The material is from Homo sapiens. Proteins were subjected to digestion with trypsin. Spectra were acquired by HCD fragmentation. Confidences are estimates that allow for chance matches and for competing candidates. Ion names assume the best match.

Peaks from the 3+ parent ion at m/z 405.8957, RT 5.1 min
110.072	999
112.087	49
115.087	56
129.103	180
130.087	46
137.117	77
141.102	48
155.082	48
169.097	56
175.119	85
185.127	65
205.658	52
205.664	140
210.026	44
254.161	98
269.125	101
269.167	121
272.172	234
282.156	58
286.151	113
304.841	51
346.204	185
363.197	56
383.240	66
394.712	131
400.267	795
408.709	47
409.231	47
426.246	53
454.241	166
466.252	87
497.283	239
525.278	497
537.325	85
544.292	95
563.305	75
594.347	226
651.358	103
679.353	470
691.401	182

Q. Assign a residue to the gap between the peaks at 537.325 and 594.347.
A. A residue mass of 57.021, that of glycine (G), matches the observed gap of 57.022.

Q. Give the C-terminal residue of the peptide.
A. Lysine (K)

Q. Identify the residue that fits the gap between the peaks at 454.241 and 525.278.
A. Gap 71.037: alanine (A), residue mass 71.037.

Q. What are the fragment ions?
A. H immonium = 110.072, R-NH3 immonium = 112.087, y1-H2O = 129.103, y1-NH3 = 130.087, internal-PA-CO = 141.102, internal-PG = 155.082, internal-PA = 169.097, internal-RP = 254.161, b2-NH3 = 269.125, y4++ = 269.167, b2 = 286.151, y6++ = 346.204, y3-NH3 = 383.240, y3 = 400.267, b8++ = 408.709, a4 = 426.246, b4 = 454.241, a5 = 497.283, b5 = 525.278, y4 = 537.325, y5 = 594.347, a7 = 651.358, b7 = 679.353, y6 = 691.401

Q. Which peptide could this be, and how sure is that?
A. ERPAAPGHPRK
P(correct): 0.99

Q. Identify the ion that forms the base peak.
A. Ion: H immonium. m/z: 110.072. Corresponds to the immonium ion of histidine.

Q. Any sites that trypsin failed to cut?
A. Yes, 1: after R10.

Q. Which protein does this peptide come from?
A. Ubiquitin domain-containing protein 1 (UBTD1, Q9HAC8), residues 11 to 21.